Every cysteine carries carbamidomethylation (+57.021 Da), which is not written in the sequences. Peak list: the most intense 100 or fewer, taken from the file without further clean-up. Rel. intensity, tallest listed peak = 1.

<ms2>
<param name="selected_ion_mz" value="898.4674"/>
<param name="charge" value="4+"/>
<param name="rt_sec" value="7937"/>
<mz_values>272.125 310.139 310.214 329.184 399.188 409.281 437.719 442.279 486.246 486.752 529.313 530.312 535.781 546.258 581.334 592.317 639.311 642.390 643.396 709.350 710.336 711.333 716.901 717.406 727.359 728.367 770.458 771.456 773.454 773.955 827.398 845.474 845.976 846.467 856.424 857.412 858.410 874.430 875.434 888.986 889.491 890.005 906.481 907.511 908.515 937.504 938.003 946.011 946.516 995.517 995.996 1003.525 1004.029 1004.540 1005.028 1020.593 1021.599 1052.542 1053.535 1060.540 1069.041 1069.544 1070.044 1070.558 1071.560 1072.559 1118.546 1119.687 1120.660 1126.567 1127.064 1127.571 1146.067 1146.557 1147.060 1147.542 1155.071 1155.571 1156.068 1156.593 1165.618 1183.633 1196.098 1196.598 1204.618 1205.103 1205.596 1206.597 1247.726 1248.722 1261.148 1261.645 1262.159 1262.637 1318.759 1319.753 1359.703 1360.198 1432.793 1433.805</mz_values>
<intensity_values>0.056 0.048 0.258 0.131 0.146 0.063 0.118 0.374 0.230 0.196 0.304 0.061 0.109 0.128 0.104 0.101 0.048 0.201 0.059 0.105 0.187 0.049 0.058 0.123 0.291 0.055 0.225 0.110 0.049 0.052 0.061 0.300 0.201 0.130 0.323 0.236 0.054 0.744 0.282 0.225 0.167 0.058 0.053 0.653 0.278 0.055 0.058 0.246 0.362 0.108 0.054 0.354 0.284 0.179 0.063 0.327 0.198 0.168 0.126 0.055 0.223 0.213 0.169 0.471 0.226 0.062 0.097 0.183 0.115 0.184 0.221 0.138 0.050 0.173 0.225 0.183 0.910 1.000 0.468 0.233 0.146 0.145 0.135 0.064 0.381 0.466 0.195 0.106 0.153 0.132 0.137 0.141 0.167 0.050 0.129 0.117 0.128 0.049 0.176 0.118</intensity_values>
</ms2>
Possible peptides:
1. QLSPTEAFPVLVGDMDNSGSLNAQVIHQLSPGLR, probability 0.99
Mods: none
Molecular formula: C156H252N44O51S
Theoretical neutral mass: 3589.8199 Da
Error: +5.7 ppm
Source protein: Mitochondrial import receptor subunit TOM40 homolog (Tomm40, Q9QYA2)
Observed mass: 3589.840 Da
Stretches of unproven order: Q1-S3, P4-A7, P9-V10, G19-S20, Q24-V25, P31-R34
What each peak is: 442.279 (y4); 529.313 (y5); 642.390 (y6); 770.458 (y7); 907.511 (y8); 1020.593 (y9); 1247.726 (y11); 1318.759 (y12); 1432.793 (y13); 716.901 (y13²⁺); 773.454 (y14²⁺); 845.474 (y16²⁺); 888.986 (y17²⁺); 946.011 (y18²⁺); 1003.525 (y19²⁺); 1069.041 (y20²⁺); 1126.567 (y21²⁺); 1155.071 (y22²⁺); 1204.618 (y23²⁺); 1261.148 (y24²⁺); 906.481 (y26³⁺); 329.184 (b3); 727.359 (b7); 874.430 (b8); 1070.558 (b10); 1183.633 (b11); 937.504 (y18-NH3²⁺); 1060.540 (y20-NH3²⁺); 1146.067 (y22-H2O²⁺); 1146.557 (y22-NH3²⁺); 1196.098 (y23-NH3²⁺); 639.311 (b6-NH3); 709.350 (b7-H2O); 710.336 (b7-NH3); 856.424 (b8-H2O); 857.412 (b8-NH3); 1052.542 (b10-H2O); 1165.618 (b11-H2O); 272.125 (VGD internal); 310.214 (PVL internal); 399.188 (PTEA internal); 409.281 (PVLV internal); 546.258 (PTEAF internal); 581.334 (PVLVGD internal); 530.312 (y5 M+1); 643.396 (y6 M+1); 711.333 (b7-NH3 M+1); 728.367 (b7 M+1); 771.456 (y7 M+1); 773.955 (y14²⁺ M+1); 845.976 (y16²⁺ M+1); 858.410 (b8-NH3 M+1); 875.434 (b8 M+1); 889.491 (y17²⁺ M+1); 908.515 (y8 M+1); 938.003 (y18-NH3²⁺ M+1); 946.516 (y18²⁺ M+1); 1004.029 (y19²⁺ M+1); 1004.540 (y19²⁺ M+2); 1021.599 (y9 M+1); 1069.544 (y20²⁺ M+1); 1070.044 (y20²⁺ M+2); 1071.560 (b10 M+1); 1072.559 (b10 M+2); 1127.064 (y21²⁺ M+1); 1127.571 (y21²⁺ M+2); 1147.060 (y22-NH3²⁺ M+1); 1155.571 (y22²⁺ M+1); 1156.068 (y22²⁺ M+2); 1196.598 (y23-NH3²⁺ M+1); 1248.722 (y11 M+1); 1261.645 (y24²⁺ M+1); 1319.753 (y12 M+1); 1433.805 (y13 M+1)

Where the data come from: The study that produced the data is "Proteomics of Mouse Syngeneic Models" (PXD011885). This one is from Mus musculus. The peptides result from digestion with trypsin. Note that the data were acquired on Q Exactive with HCD fragmentation.